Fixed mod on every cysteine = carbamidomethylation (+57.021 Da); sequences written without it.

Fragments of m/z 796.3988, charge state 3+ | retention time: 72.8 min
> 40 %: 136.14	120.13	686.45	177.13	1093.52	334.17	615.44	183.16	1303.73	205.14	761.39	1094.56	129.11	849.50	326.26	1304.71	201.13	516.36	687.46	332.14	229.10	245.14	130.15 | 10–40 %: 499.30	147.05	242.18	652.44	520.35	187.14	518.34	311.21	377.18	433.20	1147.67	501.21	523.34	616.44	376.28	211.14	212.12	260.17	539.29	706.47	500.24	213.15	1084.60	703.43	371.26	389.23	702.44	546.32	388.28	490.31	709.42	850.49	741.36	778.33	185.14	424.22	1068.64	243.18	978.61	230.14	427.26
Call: GFEVLYM[Oxidation]VEPIDEYAVQQLK, probability 0.99
Chemical formula: C110H167N23O34S
Calculated monoisotopic mass: 2386.1767 Da
Mass error: -0.9 ppm
Share of listed intensity explained: 53%
Backbone bonds with an ion: 15 of 19
Organism: Exaiptasia diaphana
Peaks accounted for: y1 at 147.05, y2 at 260.17, y3 at 388.28, y4 at 516.36, y5 at 615.44, y6 at 686.45, y7 at 849.50, y8 at 978.61, y9 at 1093.52, y11 at 1303.73, y11^2 at 652.44, b2 at 205.14, b3 at 334.17, b4 at 433.20, b5 at 546.32, b6 at 709.42, b9 at 1084.60, y1-H2O at 129.11, y2-H2O at 242.18, y3-NH3 at 371.26, b2-H2O at 187.14, a2 at 177.13, imm(F) at 120.13, imm(Y) at 136.14, y5 13C at 616.44, y6 13C at 687.46, y7 13C at 850.49, y9 13C at 1094.56, y11 13C at 1304.71

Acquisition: The sample derives from Exaiptasia diaphana. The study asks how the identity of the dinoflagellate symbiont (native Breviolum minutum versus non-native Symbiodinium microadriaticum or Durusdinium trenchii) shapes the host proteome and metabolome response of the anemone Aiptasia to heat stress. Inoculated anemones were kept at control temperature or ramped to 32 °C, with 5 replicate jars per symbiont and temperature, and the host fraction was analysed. Digestion protease: trypsin. Fragment spectra were generated by HCD and measured on Orbitrap Fusion Lumos. Fragments were measured at unit resolution, so match them within 0.5 m/z.